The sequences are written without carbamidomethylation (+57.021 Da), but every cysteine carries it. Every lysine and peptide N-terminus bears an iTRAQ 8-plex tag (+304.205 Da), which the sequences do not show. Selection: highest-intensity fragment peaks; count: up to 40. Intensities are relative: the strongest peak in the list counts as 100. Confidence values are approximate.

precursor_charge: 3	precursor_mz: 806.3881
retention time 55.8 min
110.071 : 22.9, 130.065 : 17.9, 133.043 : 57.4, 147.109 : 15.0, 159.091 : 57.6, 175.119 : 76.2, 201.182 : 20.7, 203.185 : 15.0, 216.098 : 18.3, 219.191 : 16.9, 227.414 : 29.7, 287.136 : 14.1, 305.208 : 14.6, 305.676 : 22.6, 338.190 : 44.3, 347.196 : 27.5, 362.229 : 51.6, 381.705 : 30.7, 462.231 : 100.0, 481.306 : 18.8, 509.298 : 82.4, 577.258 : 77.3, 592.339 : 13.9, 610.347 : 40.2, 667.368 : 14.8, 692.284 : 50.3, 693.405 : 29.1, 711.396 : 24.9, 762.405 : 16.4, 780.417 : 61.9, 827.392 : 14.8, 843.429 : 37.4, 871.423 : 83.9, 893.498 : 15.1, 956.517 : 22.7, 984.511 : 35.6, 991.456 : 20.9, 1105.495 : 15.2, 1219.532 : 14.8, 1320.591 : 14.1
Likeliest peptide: GFTTCILTNNWLDDSAER (confident)
Modified residues: only the fixed ones
Molecular formula: C97[13C]7H161N28[15N]O35S
Error: -8.7 ppm
Explained intensity: 68%
Source protein: Bifunctional epoxide hydrolase 2 (EPHX2, A0A452DU05)
Precursor neutral mass: 2416.142 Da
Residues whose order the peaks leave open: W11-L12, S15-E17
Assignments:
C(cam) immonium	133.043
W immonium	159.091
y(1)	175.119
int. TN	216.098
y(2)-NH3	287.136
b(1)	362.229
y(4)	462.231
a(2)	481.306
b(2)	509.298
y(5)	577.258
b(3)-H2O	592.339
b(3)	610.347
y(6)	692.284
b(4)	711.396
a(5)	843.429
b(5)	871.423
a(6)	956.517
b(6)	984.511
y(8)	991.456
y(9)	1105.495
y(10)	1219.532
y(11)	1320.591

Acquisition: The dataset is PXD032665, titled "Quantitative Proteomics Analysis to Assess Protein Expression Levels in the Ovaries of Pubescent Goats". Source species: Capra hircus. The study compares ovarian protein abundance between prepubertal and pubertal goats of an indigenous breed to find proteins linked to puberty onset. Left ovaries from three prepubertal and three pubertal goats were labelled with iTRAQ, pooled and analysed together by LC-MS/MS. Experimental condition: strain: Anhui white goat; material: ovary; itraq mix: prepubertal and pubertal ovaries. The protease here was trypsin. The measurements were made on Q Exactive HF.